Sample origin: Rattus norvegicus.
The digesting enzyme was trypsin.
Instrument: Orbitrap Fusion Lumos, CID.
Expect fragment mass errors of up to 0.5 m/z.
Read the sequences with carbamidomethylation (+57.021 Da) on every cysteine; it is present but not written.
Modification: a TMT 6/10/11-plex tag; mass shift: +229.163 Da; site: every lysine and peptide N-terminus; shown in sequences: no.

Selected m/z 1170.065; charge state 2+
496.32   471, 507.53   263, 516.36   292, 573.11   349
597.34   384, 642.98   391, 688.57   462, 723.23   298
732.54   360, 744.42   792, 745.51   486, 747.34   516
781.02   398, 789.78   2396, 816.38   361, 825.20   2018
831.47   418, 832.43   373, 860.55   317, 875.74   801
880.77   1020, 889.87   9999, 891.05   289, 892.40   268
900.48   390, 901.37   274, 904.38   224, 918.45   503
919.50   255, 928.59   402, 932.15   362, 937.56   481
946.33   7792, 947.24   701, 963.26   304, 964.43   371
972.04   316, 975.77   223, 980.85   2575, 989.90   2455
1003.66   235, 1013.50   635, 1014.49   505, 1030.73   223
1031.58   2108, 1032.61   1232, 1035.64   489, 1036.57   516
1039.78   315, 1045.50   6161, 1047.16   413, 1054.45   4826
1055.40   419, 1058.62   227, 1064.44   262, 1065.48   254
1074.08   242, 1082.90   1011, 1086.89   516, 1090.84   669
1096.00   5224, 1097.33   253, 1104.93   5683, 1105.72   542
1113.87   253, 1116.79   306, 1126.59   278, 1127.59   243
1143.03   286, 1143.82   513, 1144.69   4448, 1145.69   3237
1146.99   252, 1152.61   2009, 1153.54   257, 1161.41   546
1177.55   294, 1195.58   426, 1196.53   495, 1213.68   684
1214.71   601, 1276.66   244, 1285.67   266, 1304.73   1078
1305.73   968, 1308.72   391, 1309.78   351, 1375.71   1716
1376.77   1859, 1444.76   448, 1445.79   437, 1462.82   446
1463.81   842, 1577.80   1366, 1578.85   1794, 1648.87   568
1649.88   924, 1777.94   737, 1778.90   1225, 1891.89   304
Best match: EHTFSSLLCASDAELSETL (almost certain, 99%)
Formula: C97[13C]4H160N23[15N]O37S
Theoretical neutral mass: 2338.1201 Da
Intensity explained: 55%
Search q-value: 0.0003
Observed mass: 2338.115 Da
Peptide ends: one end was not made by the enzyme
Assignments: [(496.32, "b2"), (597.34, "b3"), (825.20, "b13++"), (831.47, "b5"), (889.87, "b14++"), (900.48, "b6-H2O"), (901.37, "b6-H2O M+1"), (918.45, "b6"), (919.50, "b6 M+1"), (946.33, "b15++"), (964.43, "y9"), (1003.66, "a7"), (1013.50, "b7-H2O"), (1014.49, "b7-H2O M+1"), (1031.58, "b7"), (1032.61, "b7 M+1"), (1035.64, "y10"), (1054.45, "b17++"), (1104.93, "b18++"), (1126.59, "b8-H2O"), (1127.59, "b8-H2O M+1"), (1144.69, "b8"), (1145.69, "b8 M+1"), (1177.55, "y11-H2O"), (1195.58, "y11"), (1276.66, "a9"), (1304.73, "b9"), (1305.73, "b9 M+1"), (1308.72, "y12"), (1309.78, "y12 M+1"), (1375.71, "b10"), (1376.77, "b10 M+1"), (1444.76, "b11-H2O"), (1445.79, "b11-H2O M+1"), (1462.82, "b11"), (1577.80, "b12"), (1648.87, "b13"), (1777.94, "b14")]